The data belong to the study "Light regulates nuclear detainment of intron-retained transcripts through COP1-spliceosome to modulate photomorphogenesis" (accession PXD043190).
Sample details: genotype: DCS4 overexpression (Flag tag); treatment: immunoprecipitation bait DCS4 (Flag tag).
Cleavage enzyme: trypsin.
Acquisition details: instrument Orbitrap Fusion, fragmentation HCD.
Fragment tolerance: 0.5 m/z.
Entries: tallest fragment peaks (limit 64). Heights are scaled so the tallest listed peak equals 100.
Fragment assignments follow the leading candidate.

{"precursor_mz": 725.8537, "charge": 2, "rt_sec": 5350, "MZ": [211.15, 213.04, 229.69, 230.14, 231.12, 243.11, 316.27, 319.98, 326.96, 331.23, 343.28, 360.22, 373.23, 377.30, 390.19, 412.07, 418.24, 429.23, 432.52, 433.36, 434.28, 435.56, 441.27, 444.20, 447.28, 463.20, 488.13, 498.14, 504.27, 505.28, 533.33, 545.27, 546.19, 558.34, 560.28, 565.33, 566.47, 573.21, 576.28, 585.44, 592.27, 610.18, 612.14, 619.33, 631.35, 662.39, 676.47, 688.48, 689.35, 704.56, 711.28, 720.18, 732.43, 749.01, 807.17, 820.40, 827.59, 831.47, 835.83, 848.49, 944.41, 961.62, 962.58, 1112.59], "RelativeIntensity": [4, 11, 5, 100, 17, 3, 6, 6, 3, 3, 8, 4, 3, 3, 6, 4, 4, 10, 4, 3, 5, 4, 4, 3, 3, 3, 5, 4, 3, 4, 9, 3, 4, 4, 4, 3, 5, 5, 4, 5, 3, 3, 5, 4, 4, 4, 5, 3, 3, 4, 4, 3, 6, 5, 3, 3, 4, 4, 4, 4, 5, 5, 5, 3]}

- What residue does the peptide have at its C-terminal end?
  Asparagine, i.e. N.

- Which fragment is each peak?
  213.04 -> b2-NH3, 230.14 -> y2 or b2, 343.28 -> y3, 360.22 -> b3-NH3, 377.30 -> b3, 434.28 -> b4, 505.28 -> a5, 533.33 -> b5, 585.44 -> y5-H2O, 732.43 -> y6, 820.40 -> a7, 831.47 -> b7-NH3, 848.49 -> b7, 944.41 -> b8-NH3, 961.62 -> b8

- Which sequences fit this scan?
  NDFGVWEIFLPN
Confidence: 0.99

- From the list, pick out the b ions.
  b3, b4, b5, b7 and b8.

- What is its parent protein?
  1,4-alpha-glucan-branching enzyme 2-1, chloroplastic/amyloplastic (SBE2.1, O23647), residues 245 to 256 (other genes whose proteins hold it: 2).